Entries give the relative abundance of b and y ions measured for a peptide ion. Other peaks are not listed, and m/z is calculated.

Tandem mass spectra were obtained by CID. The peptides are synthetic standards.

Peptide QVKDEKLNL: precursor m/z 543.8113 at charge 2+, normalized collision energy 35
- 228.134  11 = b2
- 236.132  1 = b4 2+
- 244.166  3 = y4 2+
- 246.145  16 = y2
- 359.229  12 = y3
- 366.200  1 = y6 2+
- 421.243  9 = b7 2+
- 430.248  32 = y7 2+
- 471.256  17 = b4
- 478.264  100 = b8 2+
- 479.782  27 = y8 2+
- 487.324  93 = y4
- 600.299  6 = b5
- 616.366  46 = y5
- 728.394  9 = b6
- 731.393  20 = y6
- 841.478  8 = b7
- 859.488  36 = y7
- 955.521  3 = b8
- 958.557  1 = y8

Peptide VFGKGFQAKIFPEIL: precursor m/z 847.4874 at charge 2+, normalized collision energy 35
- 245.186  1 = y2
- 247.144  1 = b2
- 304.166  1 = b3
- 374.229  4 = y3
- 418.227  1 = b8 2+
- 430.268  1 = y7 2+
- 432.261  3 = b4
- 471.281  41 = y4
- 482.274  1 = b9 2+
- 489.282  3 = b5
- 529.816  1 = y9 2+
- 603.350  3 = y10 2+
- 612.350  3 = b11 2+
- 618.350  25 = y5
- 636.350  9 = b6
- 660.877  3 = b12 2+
- 695.908  6 = y12 2+
- 724.419  19 = y13 2+
- 725.398  39 = b13 2+
- 731.434  3 = y6
- 764.409  11 = b7
- 781.940  83 = b14 2+
- 797.953  8 = y14 2+
- 835.446  9 = b8
- 859.529  8 = y7
- 930.566  12 = y8
- 963.541  11 = b9
- 1058.625  19 = y9
- 1076.625  29 = b10
- 1205.693  10 = y10
- 1223.693  100 = b11
- 1262.714  24 = y11
- 1320.746  1 = b12
- 1390.809  1 = y12
- 1447.831  3 = y13
- 1449.789  3 = b13
- 1562.873  1 = b14
- 1594.899  1 = y14

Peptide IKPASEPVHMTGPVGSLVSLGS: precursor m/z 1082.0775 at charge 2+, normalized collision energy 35
- 339.239  2 = b3
- 363.187  4 = y4
- 410.276  1 = b4
- 462.256  8 = y5
- 497.308  4 = b5
- 575.340  6 = y6
- 596.313  5 = b11 2+
- 624.824  2 = b12 2+
- 626.351  27 = b6
- 662.372  4 = y7
- 671.345  1 = y14 2+
- 673.350  2 = b13 2+
- 719.393  16 = y8
- 723.404  7 = b7
- 751.395  8 = b15 2+
- 769.406  1 = y16 2+
- 794.911  15 = b16 2+
- 818.462  5 = y9
- 822.472  38 = b8
- 833.927  8 = y17 2+
- 851.453  82 = b17 2+
- 877.443  11 = y18 2+
- 912.962  7 = y19 2+
- 915.515  33 = y10
- 959.531  61 = b9
- 972.536  57 = y11
- 1025.536  26 = y21 2+
- 1073.584  41 = y12
- 1090.571  32 = b10
- 1191.619  61 = b11
- 1204.624  42 = y13
- 1248.641  40 = b12
- 1341.683  62 = y14
- 1345.693  5 = b13
- 1440.752  2 = y15
- 1444.762  88 = b14
- 1501.783  21 = b15
- 1537.804  100 = y16
- 1588.815  17 = b16
- 1666.847  12 = y17
- 1701.899  22 = b17
- 1753.879  17 = y18
- 1800.968  18 = b18
- 1824.916  4 = y19
- 1888.000  1 = b19
- 1921.969  30 = y20

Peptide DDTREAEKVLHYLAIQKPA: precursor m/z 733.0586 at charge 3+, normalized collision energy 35
- 222.134  1 = y4 2+
- 231.061  1 = b2
- 309.130  1 = b5 2+
- 314.195  1 = y6 2+
- 315.203  4 = y3
- 332.109  1 = b3
- 409.170  1 = b7 2+
- 443.261  2 = y4
- 452.269  1 = y8 2+
- 473.217  1 = b8 2+
- 488.210  2 = b4
- 520.798  5 = y9 2+
- 522.751  2 = b9 2+
- 556.345  4 = y5
- 577.340  3 = y10 2+
- 579.293  3 = b10 2+
- 617.253  4 = b5
- 627.382  9 = y6
- 647.823  15 = b11 2+
- 688.290  40 = b6
- 690.922  11 = y12 2+
- 740.466  3 = y7
- 755.443  8 = y13 2+
- 785.897  12 = b13 2+
- 790.962  1 = y14 2+
- 817.332  6 = b7
- 821.415  17 = b14 2+
- 855.483  3 = y15 2+
- 877.957  14 = b15 2+
- 903.530  7 = y8
- 933.533  19 = y16 2+
- 941.987  55 = b16 2+
- 945.427  4 = b8
- 1006.034  100 = b17 2+
- 1040.589  2 = y9
- 1041.571  1 = y18 2+
- 1044.496  2 = b9
- 1054.560  2 = b18 2+
- 1153.673  3 = y10
- 1157.580  3 = b10
- 1252.741  1 = y11
- 1294.639  1 = b11
- 1380.836  1 = y12
- 1457.702  1 = b12
- 1570.786  1 = b13
- 1641.823  1 = b14
- 1754.907  1 = b15

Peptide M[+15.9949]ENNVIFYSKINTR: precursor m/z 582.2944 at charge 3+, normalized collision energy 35
- 175.119  1 = y1
- 195.608  3 = y3 2+
- 252.150  1 = y4 2+
- 276.167  2 = y2
- 277.085  7 = b2
- 316.198  4 = y5 2+
- 359.714  7 = y6 2+
- 390.210  6 = y3
- 391.128  5 = b3
- 441.246  21 = y7 2+
- 503.294  17 = y4
- 505.171  4 = b4
- 514.780  69 = y8 2+
- 571.322  63 = y9 2+
- 604.240  10 = b5
- 620.856  15 = y10 2+
- 621.795  3 = b10 2+
- 631.389  5 = y5
- 677.878  26 = y11 2+
- 678.337  26 = b11 2+
- 717.324  6 = b6
- 718.421  12 = y6
- 734.899  100 = y12 2+
- 735.358  100 = b12 2+
- 785.882  1 = b13 2+
- 799.420  21 = y13 2+
- 864.392  5 = b7
- 881.484  5 = y7
- 1027.455  1 = b8
- 1028.552  3 = y8
- 1114.487  1 = b9
- 1141.636  1 = y9
- 1242.582  1 = b10
- 1355.666  1 = b11

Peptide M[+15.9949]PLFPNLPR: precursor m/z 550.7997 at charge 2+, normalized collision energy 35
- 175.119  1 = y1
- 245.095  16 = b2
- 250.153  1 = y4 2+
- 272.172  10 = y2
- 298.679  5 = y5 2+
- 358.180  33 = b3
- 372.214  1 = y6 2+
- 385.256  3 = y3
- 428.756  1 = y7 2+
- 477.282  11 = y8 2+
- 499.299  4 = y4
- 505.248  43 = b4
- 596.352  100 = y5
- 602.301  1 = b5
- 716.344  1 = b6
- 743.420  67 = y6
- 829.428  6 = b7
- 856.504  25 = y7
- 926.480  2 = b8
- 953.557  4 = y8

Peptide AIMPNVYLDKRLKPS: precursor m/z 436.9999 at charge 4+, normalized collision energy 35
- 185.128  3 = b2
- 200.799  1 = y5 3+
- 203.103  1 = y2
- 222.644  1 = y4 2+
- 243.497  1 = y6 3+
- 281.840  1 = y7 3+
- 300.695  1 = y5 2+
- 316.169  1 = b3
- 319.534  1 = y8 3+
- 331.198  1 = y3
- 364.742  6 = y6 2+
- 373.889  1 = y9 3+
- 406.912  1 = y10 3+
- 413.222  1 = b4
- 422.256  1 = y7 2+
- 444.282  1 = y4
- 444.926  1 = y11 3+
- 472.267  1 = b12 3+
- 477.277  14 = y12 3+
- 478.798  1 = y8 2+
- 514.966  1 = b13 3+
- 520.957  100 = y13 3+
- 527.265  1 = b5
- 547.317  1 = b14 3+
- 558.652  3 = y14 3+
- 560.330  1 = y9 2+
- 600.383  1 = y5
- 609.864  1 = y10 2+
- 626.333  1 = b6
- 666.885  1 = y11 2+
- 707.897  1 = b12 2+
- 715.412  1 = y12 2+
- 728.478  1 = y6
- 780.932  1 = y13 2+
- 789.396  1 = b7
- 837.474  1 = y14 2+
- 1017.507  1 = b9

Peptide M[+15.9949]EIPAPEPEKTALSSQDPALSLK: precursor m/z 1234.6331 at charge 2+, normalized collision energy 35
- 347.229  2 = y3
- 390.169  6 = b3
- 460.313  2 = y4
- 487.222  1 = b4
- 531.350  1 = y5
- 558.259  5 = b5
- 579.822  2 = y11 2+
- 615.340  1 = y12 2+
- 628.403  92 = y6
- 729.912  1 = y14 2+
- 743.430  4 = y7
- 755.877  1 = b14 2+
- 784.355  3 = b7
- 842.959  3 = y16 2+
- 871.488  3 = y8
- 881.407  1 = b8
- 956.007  17 = y18 2+
- 958.520  7 = y9
- 969.462  2 = b18 2+
- 991.526  4 = y19 2+
- 1004.980  8 = b19 2+
- 1010.450  6 = b9
- 1040.052  100 = y20 2+
- 1045.552  14 = y10
- 1061.522  3 = b20 2+
- 1096.594  41 = y21 2+
- 1105.038  4 = b21 2+
- 1138.545  1 = b10
- 1158.636  9 = y11
- 1161.580  7 = b22 2+
- 1239.593  1 = b11
- 1310.630  5 = b12
- 1330.721  10 = y13
- 1423.714  10 = b13
- 1458.816  5 = y14
- 1510.746  3 = b14
- 1587.859  2 = y15
- 1597.778  1 = b15
- 1684.912  26 = y16
- 1725.836  4 = b16
- 1840.863  83 = b17
- 1911.007  19 = y18
- 1937.916  1 = b18
- 1982.044  2 = y19

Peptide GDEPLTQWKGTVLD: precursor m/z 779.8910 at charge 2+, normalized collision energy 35
- 247.129  10 = y2
- 302.098  2 = b3
- 346.197  3 = y3
- 399.151  2 = b4
- 447.245  1 = y4
- 504.266  4 = y5
- 512.235  7 = b5
- 524.277  2 = y9 2+
- 528.261  1 = b9 2+
- 607.296  4 = b11 2+
- 613.283  12 = b6
- 629.346  100 = y11 2+
- 632.361  23 = y6
- 656.830  31 = b12 2+
- 693.867  14 = y12 2+
- 713.372  89 = b13 2+
- 741.341  22 = b7
- 751.380  24 = y13 2+
- 818.441  44 = y7
- 927.421  16 = b8
- 946.499  15 = y8
- 1047.547  29 = y9
- 1055.516  11 = b9
- 1112.537  6 = b10
- 1160.631  4 = y10
- 1213.585  14 = b11
- 1257.684  9 = y11
- 1312.653  40 = b12

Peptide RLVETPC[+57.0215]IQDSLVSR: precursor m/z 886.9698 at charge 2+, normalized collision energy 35
- 262.151  1 = y2
- 270.192  1 = b2
- 361.219  4 = y3
- 369.261  3 = b3
- 474.303  1 = y4
- 485.263  2 = b8 2+
- 498.303  16 = b4
- 539.271  1 = y9 2+
- 549.292  1 = b9 2+
- 561.336  85 = y5
- 587.798  1 = y10 2+
- 599.351  11 = b5
- 638.322  1 = y11 2+
- 650.322  2 = b11 2+
- 676.362  3 = y6
- 696.404  1 = b6
- 706.864  2 = b12 2+
- 752.377  1 = y13 2+
- 756.398  3 = b13 2+
- 799.914  2 = b14 2+
- 804.421  2 = y7
- 856.435  17 = b7
- 917.505  3 = y8
- 969.519  7 = b8
- 1077.536  1 = y9
- 1097.577  6 = b9
- 1174.589  18 = y10
- 1212.604  100 = b10
- 1275.636  21 = y11
- 1299.636  3 = b11
- 1404.679  2 = y12
- 1412.720  5 = b12
- 1503.747  3 = y13
- 1511.789  5 = b13
- 1598.821  10 = b14
- 1616.831  6 = y14

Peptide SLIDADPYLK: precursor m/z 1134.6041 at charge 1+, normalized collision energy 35
- 423.260  3 = y3
- 429.234  1 = b4
- 500.271  1 = b5
- 520.313  100 = y4
- 615.298  3 = b6
- 635.340  4 = y5
- 706.377  15 = y6
- 712.351  1 = b7
- 821.404  7 = y7
- 875.415  12 = b8
- 934.488  5 = y8
- 988.499  19 = b9
- 1047.572  1 = y9

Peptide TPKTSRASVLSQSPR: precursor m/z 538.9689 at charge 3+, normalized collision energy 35
- 164.105  1 = b3 2+
- 175.119  2 = y1
- 180.106  1 = y3 2+
- 199.108  5 = b2
- 214.629  1 = b4 2+
- 244.135  2 = y4 2+
- 258.145  1 = b5 2+
- 272.172  4 = y2
- 287.651  2 = y5 2+
- 327.203  4 = b3
- 336.195  1 = b6 2+
- 344.193  7 = y6 2+
- 359.204  12 = y3
- 371.714  1 = b7 2+
- 393.727  2 = y7 2+
- 415.230  3 = b8 2+
- 428.250  3 = b4
- 464.764  11 = b9 2+
- 472.762  2 = y9 2+
- 487.262  12 = y4
- 515.282  5 = b5
- 521.306  27 = b10 2+
- 550.812  3 = y10 2+
- 564.822  6 = b11 2+
- 574.294  30 = y5
- 594.328  17 = y11 2+
- 628.852  4 = b12 2+
- 644.852  100 = y12 2+
- 671.383  1 = b6
- 672.367  6 = b13 2+
- 687.378  20 = y6
- 708.900  84 = y13 2+
- 742.421  3 = b7
- 757.426  11 = y14 2+
- 786.447  3 = y7
- 829.453  1 = b8
- 873.479  1 = y8
- 928.521  3 = b9
- 944.516  2 = y9
- 1041.605  1 = b10
- 1128.637  1 = b11
- 1187.649  1 = y11
- 1256.696  1 = b12